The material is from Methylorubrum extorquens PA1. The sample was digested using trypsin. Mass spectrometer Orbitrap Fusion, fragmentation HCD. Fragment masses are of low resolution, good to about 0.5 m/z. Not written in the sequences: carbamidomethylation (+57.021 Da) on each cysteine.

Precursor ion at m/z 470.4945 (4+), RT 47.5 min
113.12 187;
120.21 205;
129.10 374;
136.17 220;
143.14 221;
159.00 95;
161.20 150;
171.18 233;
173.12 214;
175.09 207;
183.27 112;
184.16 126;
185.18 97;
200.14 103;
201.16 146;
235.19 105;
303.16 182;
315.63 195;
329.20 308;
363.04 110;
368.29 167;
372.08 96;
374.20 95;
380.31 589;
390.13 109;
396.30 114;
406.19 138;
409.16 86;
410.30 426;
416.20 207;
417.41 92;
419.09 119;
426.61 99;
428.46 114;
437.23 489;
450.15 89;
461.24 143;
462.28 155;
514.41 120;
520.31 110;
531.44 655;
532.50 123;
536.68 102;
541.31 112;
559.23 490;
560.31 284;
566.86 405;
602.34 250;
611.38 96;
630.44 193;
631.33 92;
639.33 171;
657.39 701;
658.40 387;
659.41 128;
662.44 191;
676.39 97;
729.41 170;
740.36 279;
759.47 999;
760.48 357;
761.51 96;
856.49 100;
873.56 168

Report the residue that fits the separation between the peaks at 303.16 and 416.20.
The interval measures 113.04 and matches leucine or isoleucine (L/I), residue mass 113.08.

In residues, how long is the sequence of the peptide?
Its length is 17 residues.

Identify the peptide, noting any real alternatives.
EGVKYVAAGMNPMDLKR, very high, 99%

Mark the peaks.
175.09 -> y1, 303.16 -> y2, 416.20 -> y3, 662.44 -> y5, 759.47 -> y6, 380.31 -> y6^2, 873.56 -> y7, 437.23 -> y7^2, 566.86 -> y10^2, 602.34 -> y11^2, 676.39 -> b6, 374.20 -> b7^2, 856.49 -> y7-NH3, 729.41 -> b7-H2O, 531.44 -> y4 or y9^2, 559.23 -> b5-H2O or y15-H2O^3, 136.17 -> immonium Y, 760.48 -> y6 isotope

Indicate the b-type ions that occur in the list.
b6 and b7.